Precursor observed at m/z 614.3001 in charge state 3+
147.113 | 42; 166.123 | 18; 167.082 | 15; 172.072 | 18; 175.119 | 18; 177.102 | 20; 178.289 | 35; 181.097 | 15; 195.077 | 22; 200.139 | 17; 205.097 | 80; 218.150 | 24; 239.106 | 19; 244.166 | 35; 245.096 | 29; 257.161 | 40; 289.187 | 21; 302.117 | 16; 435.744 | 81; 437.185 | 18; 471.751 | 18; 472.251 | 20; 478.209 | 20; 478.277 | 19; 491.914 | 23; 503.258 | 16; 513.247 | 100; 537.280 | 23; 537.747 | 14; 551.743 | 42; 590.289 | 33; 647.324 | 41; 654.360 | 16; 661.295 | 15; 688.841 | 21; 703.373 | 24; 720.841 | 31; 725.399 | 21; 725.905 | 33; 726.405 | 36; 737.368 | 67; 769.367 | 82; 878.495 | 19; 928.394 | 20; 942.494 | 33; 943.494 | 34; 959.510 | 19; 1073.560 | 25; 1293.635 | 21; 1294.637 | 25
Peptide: FGVPM[Oxidation]GYGGPHAAFFAAK
P(correct): 0.99
PTMs: oxidation on M5; Theoretical neutral mass: 1839.8767 Da; Precursor error: +1.0 ppm; Intensity explained: 48%; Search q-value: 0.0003; From protein: Glycine dehydrogenase (decarboxylating) (gcvP, Q8XD33); Protein positions: 273-290
Identified fragments:
147.113 | 42 y1; 166.123 | 18 ?; 167.082 | 15 ?; 172.072 | 18 ?; 175.119 | 18 ?; 177.102 | 20 a2; 178.289 | 35 ?; 181.097 | 15 ?; 195.077 | 22 ?; 200.139 | 17 y2-H2O; 205.097 | 80 b2; 218.150 | 24 y2; 239.106 | 19 ?; 244.166 | 35 ?; 245.096 | 29 ?; 257.161 | 40 ?; 289.187 | 21 y3; 302.117 | 16 internal-PM[Oxidation]G; 435.744 | 81 ?; 437.185 | 18 ?; 471.751 | 18 ?; 472.251 | 20 ?; 478.209 | 20 ?; 478.277 | 19 ?; 491.914 | 23 ?; 503.258 | 16 ?; 513.247 | 100 y15^3; 537.280 | 23 y11^2; 537.747 | 14 ?; 551.743 | 42 ?; 590.289 | 33 ?; 647.324 | 41 y13^2; 654.360 | 16 y6; 661.295 | 15 ?; 688.841 | 21 y14-CH4SO^2; 703.373 | 24 ?; 720.841 | 31 y14^2; 725.399 | 21 y7; 725.905 | 33 ?; 726.405 | 36 ?; 737.368 | 67 y15-CH4SO^2; 769.367 | 82 y15^2; 878.495 | 19 ?; 928.394 | 20 ?; 942.494 | 33 ?; 943.494 | 34 ?; 959.510 | 19 y9; 1073.560 | 25 y11; 1293.635 | 21 y13; 1294.637 | 25 y13 M+1

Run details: Sample species: Escherichia coli. Anti-FLAG pulldown with TEV elution; sulfo-SDA crosslinking (50-1000 µM) with UV stimulation at 365 nm; LysC/trypsin digestion; Superdex peptide SEC fractionation; nanoLC on 50 cm EASY-Spray C18; Orbitrap Fusion Lumos DDA with HCD; xiSEARCH. Sample details: run type: fraction series; strain: K12; material: affinity pull-down eluate from cell lysate; genotype: SPA-tagged yacL; treatment: anti-FLAG pull-down, bait YacL; extract: sulfo-SDA crosslinked tryptic peptides, peptide size exclusion fraction; fraction: SEC fraction 08. The peptides result from digestion with trypsin. Data were collected on Orbitrap Fusion Lumos.